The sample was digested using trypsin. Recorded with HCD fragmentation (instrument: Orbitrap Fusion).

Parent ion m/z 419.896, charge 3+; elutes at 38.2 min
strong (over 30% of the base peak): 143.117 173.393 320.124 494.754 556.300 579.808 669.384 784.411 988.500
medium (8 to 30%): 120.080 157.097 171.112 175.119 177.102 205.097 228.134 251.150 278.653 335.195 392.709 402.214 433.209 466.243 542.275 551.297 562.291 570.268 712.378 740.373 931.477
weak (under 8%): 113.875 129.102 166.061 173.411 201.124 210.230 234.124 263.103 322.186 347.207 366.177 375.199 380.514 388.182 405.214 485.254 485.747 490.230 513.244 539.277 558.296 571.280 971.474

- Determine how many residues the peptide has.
  Peptide length = 11 residues.

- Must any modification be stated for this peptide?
  No, there is none to report.

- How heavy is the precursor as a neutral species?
  The neutral mass is 1256.666 Da, from (m/z − 1.00728) × 3.

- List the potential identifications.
  VGLGFDIHPFR - near certain

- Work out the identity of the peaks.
  - y4+, 556.300
- y6+, 784.411
- y8++, 494.754
- y8+, 988.500
- y5+, 669.384
- internal-GL-CO, 143.117
- internal-GFD, 320.124
- y10++, 579.808
- y4++, 278.653
- y1+, 175.119
- b2+, 157.097
- y7++, 466.243
- internal-GL, 171.112
- y6++, 392.709
- immonium F, 120.080
- y5++, 335.195
- internal-GF-CO, 177.102
- y7+, 931.477
- y9++, 551.297
- internal-LGFD, 433.209
- internal-GLG, 228.134
- y3-NH3+, 402.214
- internal-IH, 251.150
- internal-GF, 205.097
- a2+, 129.102
- y2+, 322.186
- internal-FD, 263.103
- y8-NH3+, 971.474
- y8-H2O++, 485.747
- y4-NH3+, 539.277
- internal-FDIH, 513.244
- internal-DIH, 366.177

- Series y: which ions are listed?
  y1, y2, y4, y5, y6, y7, y8, y9 and y10.

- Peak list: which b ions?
  b2.

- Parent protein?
  2-C-methyl-D-erythritol 2,4-cyclodiphosphate synthase (ispDF, A0A0D8FUN2), residues 209 to 219.

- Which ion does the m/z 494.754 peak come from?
  The peak at m/z 494.754 is assigned to y8++, which represents the last 8 residues (GFDIHPFR), charge 2+.